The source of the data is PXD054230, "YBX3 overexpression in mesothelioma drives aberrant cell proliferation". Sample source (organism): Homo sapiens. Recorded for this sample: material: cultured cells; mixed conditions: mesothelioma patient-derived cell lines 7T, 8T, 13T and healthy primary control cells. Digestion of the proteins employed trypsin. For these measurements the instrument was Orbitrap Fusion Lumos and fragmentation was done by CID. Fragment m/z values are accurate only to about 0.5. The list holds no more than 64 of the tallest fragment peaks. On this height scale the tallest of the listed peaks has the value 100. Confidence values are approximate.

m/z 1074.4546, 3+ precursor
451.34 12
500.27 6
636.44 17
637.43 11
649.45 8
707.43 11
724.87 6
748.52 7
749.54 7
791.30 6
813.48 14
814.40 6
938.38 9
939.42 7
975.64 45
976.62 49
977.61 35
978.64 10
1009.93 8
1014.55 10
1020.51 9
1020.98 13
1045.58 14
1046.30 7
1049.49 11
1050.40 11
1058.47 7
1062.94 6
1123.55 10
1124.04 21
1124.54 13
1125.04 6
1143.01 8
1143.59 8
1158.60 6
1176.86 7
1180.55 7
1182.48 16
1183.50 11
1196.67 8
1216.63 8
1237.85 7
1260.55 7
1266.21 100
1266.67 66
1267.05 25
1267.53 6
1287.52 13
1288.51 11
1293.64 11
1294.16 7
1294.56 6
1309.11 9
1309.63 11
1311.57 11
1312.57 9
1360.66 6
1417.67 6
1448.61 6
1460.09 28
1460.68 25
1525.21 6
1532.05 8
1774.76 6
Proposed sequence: [+304.2071]-TYEDMTLEELEDHEDEFNEEDER
Estimated probability: 0.90
Theoretical neutral mass: 3220.3475 Da | Error: -1.7 ppm | Cleavages seen: 9 of 22 | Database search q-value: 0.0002
Interpreted peaks: 791.30 [y6] | 938.38 [y7] | 1182.48 [y9] | 1311.57 [y10] | 1448.61 [y11] | 724.87 [y11++] | 813.48 [b4] | 1045.58 [b6] | 1158.60 [b7] | 1020.51 [b14++] | 1460.09 [b21++] | 1049.49 [y8-H2O] | 1050.40 [y8-NH3] | 1293.64 [y10-H2O] | 814.40 [b4 iso1] | 1183.50 [y9 iso1] | 1312.57 [y10 iso1]